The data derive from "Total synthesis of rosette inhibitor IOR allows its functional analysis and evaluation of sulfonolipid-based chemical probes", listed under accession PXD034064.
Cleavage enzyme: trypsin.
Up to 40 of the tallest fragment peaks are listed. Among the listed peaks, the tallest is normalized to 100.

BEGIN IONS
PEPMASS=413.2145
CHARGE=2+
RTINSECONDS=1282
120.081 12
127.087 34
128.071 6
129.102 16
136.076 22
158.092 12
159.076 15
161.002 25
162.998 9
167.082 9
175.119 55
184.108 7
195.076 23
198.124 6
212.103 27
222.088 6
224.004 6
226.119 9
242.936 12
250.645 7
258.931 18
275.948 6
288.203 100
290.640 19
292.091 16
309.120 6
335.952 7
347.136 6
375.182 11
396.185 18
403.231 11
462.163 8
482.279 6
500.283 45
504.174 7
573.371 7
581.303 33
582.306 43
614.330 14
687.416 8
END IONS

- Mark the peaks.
  175.119: y(1)
288.203: y(2)
403.231: y(3)
500.283: y(4)
250.645: y(4)^2
614.330: y(5)
212.103: b(2)
158.092: y(1)-NH3
195.076: b(2)-NH3
309.120: b(3)-NH3
184.108: a(2)

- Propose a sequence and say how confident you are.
  1. NPNPDLR | confident

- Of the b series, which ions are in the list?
  b2.